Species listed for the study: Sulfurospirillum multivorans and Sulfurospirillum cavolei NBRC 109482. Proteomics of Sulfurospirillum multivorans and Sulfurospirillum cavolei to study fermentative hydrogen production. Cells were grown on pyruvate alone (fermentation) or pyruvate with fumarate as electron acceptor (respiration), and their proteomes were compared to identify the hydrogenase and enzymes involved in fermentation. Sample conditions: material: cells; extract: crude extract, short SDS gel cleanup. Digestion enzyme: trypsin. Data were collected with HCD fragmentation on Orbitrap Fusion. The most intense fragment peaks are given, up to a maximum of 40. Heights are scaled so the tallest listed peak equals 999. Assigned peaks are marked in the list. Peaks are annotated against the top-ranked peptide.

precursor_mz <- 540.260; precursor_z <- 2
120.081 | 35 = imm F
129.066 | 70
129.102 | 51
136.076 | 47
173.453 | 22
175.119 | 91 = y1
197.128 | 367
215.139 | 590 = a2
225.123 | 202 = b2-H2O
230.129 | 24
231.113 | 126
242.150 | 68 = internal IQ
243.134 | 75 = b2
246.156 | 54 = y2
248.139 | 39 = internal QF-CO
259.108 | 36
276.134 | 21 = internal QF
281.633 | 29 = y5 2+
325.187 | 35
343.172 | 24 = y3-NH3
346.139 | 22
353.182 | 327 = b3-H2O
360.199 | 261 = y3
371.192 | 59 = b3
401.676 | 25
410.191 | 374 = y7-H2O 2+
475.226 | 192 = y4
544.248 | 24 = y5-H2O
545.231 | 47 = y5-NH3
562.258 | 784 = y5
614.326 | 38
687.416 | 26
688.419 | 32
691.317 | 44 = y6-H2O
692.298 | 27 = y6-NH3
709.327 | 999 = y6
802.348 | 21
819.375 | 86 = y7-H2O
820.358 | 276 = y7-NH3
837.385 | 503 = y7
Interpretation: EIQFSDNAR
How sure: confident
Calculated mass: 1078.5043 Da | Bonds covered: 7 of 8 | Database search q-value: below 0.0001 | Protein match: Chaperonin GroEL (groL, A0AA86AMM9) | Location: 4-12 | Species: Sulfurospirillum multivorans